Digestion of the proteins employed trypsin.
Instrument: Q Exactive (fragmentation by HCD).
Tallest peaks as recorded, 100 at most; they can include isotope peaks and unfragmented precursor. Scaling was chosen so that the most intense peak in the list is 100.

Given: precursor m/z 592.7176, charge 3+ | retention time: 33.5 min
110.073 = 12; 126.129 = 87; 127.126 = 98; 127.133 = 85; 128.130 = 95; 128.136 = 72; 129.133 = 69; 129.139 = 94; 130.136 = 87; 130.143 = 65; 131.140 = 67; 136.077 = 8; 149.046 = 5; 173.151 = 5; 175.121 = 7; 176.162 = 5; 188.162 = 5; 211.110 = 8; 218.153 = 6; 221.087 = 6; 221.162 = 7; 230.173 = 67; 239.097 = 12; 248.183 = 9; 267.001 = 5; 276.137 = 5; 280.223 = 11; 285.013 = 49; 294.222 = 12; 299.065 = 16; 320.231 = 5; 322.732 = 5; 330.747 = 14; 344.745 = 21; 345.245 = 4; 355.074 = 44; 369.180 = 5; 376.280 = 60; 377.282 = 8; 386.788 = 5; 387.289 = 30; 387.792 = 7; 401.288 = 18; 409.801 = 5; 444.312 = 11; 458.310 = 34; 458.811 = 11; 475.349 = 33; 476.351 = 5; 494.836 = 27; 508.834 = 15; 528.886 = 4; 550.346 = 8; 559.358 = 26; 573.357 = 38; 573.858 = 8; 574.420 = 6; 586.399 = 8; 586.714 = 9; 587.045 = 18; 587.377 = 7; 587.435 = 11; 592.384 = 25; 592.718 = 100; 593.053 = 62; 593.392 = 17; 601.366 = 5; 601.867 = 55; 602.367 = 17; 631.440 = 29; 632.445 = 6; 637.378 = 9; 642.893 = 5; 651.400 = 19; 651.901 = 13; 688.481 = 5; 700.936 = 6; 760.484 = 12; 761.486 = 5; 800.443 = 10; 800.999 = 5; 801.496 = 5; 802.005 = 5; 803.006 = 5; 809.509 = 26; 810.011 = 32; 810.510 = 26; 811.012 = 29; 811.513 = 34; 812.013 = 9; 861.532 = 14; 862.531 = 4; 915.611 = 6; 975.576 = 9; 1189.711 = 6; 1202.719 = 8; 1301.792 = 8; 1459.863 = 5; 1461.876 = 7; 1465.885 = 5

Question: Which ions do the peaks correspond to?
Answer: 126.129 -> reporter ion; 127.126 -> reporter ion; 127.133 -> reporter ion; 128.130 -> reporter ion; 128.136 -> reporter ion; 129.133 -> reporter ion; 129.139 -> reporter ion; 130.136 -> reporter ion; 130.143 -> reporter ion; 131.140 -> reporter ion; 230.173 -> cleaved tag; 294.222 -> b1²⁺; 344.745 -> b2²⁺; 345.245 -> b2²⁺ isotope; 376.280 -> y1; 377.282 -> y1 isotope; 401.288 -> b3²⁺; 458.310 -> b4²⁺; 458.811 -> b4²⁺ isotope; 475.349 -> y2; 476.351 -> y2 isotope; 508.834 -> b5²⁺; 573.357 -> b6²⁺; 573.858 -> b6²⁺ isotope; 574.420 -> y3; 586.714 -> parent-H2O³⁺; 587.045 -> parent-NH3³⁺; 587.377 -> parent-NH3³⁺ isotope; 587.435 -> b1; 592.718 -> parent³⁺; 593.053 -> parent³⁺ isotope; 593.392 -> parent³⁺ 2nd isotope; 601.867 -> b7²⁺; 602.367 -> b7²⁺ isotope; 631.440 -> y4; 632.445 -> y4 isotope; 642.893 -> b8-NH3²⁺; 651.400 -> b8²⁺; 651.901 -> b8²⁺ isotope; 688.481 -> b2; 700.936 -> b9²⁺; 760.484 -> y5; 761.486 -> y5 isotope; 861.532 -> y6; 862.531 -> y6 isotope; 915.611 -> b4; 975.576 -> y7; 1189.711 -> y9; 1202.719 -> b7; 1301.792 -> b8

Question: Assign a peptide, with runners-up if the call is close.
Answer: [TMT6plex]-K[TMT6plex]TLNTEGVVK[TMT6plex]
Confidence in the match: firm

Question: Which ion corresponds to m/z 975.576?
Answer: m/z 975.576: y7, the last 7 residues (NTEGVVK), charge 1+.